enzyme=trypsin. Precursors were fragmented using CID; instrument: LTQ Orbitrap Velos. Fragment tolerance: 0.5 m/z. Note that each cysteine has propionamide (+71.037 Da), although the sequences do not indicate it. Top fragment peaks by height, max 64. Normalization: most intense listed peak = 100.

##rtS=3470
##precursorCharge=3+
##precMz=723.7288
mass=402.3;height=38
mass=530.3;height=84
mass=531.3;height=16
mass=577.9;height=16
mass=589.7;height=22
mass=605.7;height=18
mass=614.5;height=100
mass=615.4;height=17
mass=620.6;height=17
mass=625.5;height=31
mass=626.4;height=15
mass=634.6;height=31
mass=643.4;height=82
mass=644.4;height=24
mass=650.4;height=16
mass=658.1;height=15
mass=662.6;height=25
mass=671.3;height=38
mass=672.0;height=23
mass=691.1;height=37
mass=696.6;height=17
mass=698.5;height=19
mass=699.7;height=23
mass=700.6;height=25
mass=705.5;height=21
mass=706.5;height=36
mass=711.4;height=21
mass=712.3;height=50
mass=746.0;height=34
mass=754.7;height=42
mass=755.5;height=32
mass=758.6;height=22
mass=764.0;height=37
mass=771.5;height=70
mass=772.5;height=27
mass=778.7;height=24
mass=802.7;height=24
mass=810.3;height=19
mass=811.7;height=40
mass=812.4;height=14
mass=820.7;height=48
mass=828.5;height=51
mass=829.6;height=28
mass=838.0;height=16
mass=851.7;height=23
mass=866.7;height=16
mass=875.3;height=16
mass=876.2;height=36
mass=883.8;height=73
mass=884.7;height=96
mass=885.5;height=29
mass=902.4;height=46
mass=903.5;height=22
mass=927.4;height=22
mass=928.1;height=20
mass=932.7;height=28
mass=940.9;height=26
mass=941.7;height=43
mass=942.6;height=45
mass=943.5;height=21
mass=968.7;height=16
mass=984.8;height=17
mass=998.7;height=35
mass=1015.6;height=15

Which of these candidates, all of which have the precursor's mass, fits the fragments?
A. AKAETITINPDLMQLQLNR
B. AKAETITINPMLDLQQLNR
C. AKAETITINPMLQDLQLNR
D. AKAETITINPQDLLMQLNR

Candidate A: AKAETITINPDLMQLQLNR.

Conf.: 0.99
Fragment ions: y3 = 402.3 | y4 = 530.3 | y4 iso1 = 531.3 | b11^2 = 577.9 | y10^2 or b6 = 614.5 | y5-H2O or b12-H2O^2 = 625.5 | b12^2 = 634.6 | y5 = 643.4 | y5 iso1 = 644.4 | y11^2 = 671.3 | b14^2 = 764.0 | y6 = 771.5 | y6 iso1 = 772.5 | y13^2 = 778.7 | b15^2 = 820.7 | b8 = 828.5 | b8 iso1 = 829.6 | b16^2 = 884.7 | y7 = 902.4 | y7 iso1 = 903.5 | b9 = 942.6 | b9 iso1 = 943.5 | y8 = 1015.6